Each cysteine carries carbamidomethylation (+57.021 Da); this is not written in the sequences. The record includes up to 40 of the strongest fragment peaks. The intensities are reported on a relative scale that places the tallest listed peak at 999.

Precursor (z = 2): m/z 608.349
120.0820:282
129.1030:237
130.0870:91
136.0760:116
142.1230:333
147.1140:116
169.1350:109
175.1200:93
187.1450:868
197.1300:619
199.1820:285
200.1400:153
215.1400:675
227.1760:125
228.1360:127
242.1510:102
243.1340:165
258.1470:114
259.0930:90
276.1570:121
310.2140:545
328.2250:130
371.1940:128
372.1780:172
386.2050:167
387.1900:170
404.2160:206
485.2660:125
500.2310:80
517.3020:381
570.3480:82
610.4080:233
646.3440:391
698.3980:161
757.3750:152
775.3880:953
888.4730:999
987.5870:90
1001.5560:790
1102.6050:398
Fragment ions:
147.1140 y1
276.1570 y2
404.2160 y3
517.3020 y4
646.3440 y5
775.3880 y6
888.4730 y7
1001.5560 y8
1102.6050 y9
215.1400 b2
328.2250 b3
570.3480 b5
129.1030 y1-H2O
130.0870 y1-NH3
258.1470 y2-H2O
386.2050 y3-H2O
387.1900 y3-NH3
757.3750 y6-H2O
197.1300 b2-H2O
310.2140 b3-H2O
187.1450 a2
199.1820 internal-LL-CO
227.1760 internal-LL
242.1510 internal-LQ
243.1340 internal-LE
259.0930 internal-EE
371.1940 internal-ELQ
372.1780 internal-LEE
485.2660 internal-LLEE
Peptide call: ITLLEELQEK
Confidence: confident
Next best: none found
Mods: none
Explained intensity: 84%
Bonds covered: 9 of 9
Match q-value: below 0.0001
Neutral mass: 1214.683 Da
Residues whose order the peaks leave open: none

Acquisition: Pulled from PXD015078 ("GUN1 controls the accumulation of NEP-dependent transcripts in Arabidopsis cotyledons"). The sample originates from Arabidopsis thaliana. Sample conditions: strain: Col-0; genotype: wild type; material: seedlings (cotyledons); treatment: none (no lincomycin); time: 6 days after sowing; extract: soluble protein fraction. enzyme=trypsin. Instrument | Q Exactive.